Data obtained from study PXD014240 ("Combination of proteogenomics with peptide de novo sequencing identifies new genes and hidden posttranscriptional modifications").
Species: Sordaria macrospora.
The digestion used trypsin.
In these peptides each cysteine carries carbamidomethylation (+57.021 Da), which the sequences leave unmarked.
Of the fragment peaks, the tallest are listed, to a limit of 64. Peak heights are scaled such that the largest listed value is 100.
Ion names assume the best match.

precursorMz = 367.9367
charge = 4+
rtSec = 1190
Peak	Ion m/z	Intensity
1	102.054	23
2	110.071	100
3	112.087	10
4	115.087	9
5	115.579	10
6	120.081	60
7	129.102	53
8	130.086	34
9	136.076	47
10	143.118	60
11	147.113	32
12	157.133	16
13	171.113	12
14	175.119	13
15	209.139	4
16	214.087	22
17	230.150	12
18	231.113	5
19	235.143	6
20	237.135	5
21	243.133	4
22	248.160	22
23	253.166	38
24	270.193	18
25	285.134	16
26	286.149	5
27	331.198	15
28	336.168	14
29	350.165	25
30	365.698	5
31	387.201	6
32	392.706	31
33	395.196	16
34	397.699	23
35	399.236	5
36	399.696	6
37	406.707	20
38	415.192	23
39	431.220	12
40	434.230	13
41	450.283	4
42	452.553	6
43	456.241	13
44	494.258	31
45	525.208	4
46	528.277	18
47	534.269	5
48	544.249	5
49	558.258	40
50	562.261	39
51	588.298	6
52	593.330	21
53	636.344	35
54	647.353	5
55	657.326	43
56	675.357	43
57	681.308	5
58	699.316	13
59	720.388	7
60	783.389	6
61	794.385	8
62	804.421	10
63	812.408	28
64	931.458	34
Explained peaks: 102.054 -> imm E; 110.071 -> imm H; 112.087 -> imm R-NH3; 115.579 -> y2-H2O++; 120.081 -> imm F; 129.102 -> y1-H2O; 130.086 -> y1-NH3; 136.076 -> imm Y; 147.113 -> y1; 209.139 -> int. HV-CO; 230.150 -> y2-H2O; 237.135 -> int. HV; 248.160 -> y2; 253.166 -> b2-NH3; 270.193 -> b2; 285.134 -> int. FH; 286.149 -> int. RE; 331.198 -> y3-CH4SO; 365.698 -> y6-CH4SO++; 395.196 -> y3; 397.699 -> y6++; 399.236 -> b3; 406.707 -> b6++; 415.192 -> int. REE; 452.553 -> y10+++; 456.241 -> b7++; 494.258 -> y4-CH4SO; 528.277 -> b4; 558.258 -> y4; 562.261 -> int. REEF; 593.330 -> y5-CH4SO; 657.326 -> y5; 794.385 -> y6; 812.408 -> b6
Best match: LREEFHVYM[Oxidation]TK (confident, 99%)
Chemical formula: C66H101N17O19S
Calculated mass: 1467.7180 Da
Mass error: -0.2 ppm
Cleavages seen: 10 of 10
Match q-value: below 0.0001
Source protein: Aspartate aminotransferase (SMACR_01203, A0A8S8ZXZ0)
Measured neutral mass: 1467.718 Da
Residues whose order the peaks leave open: none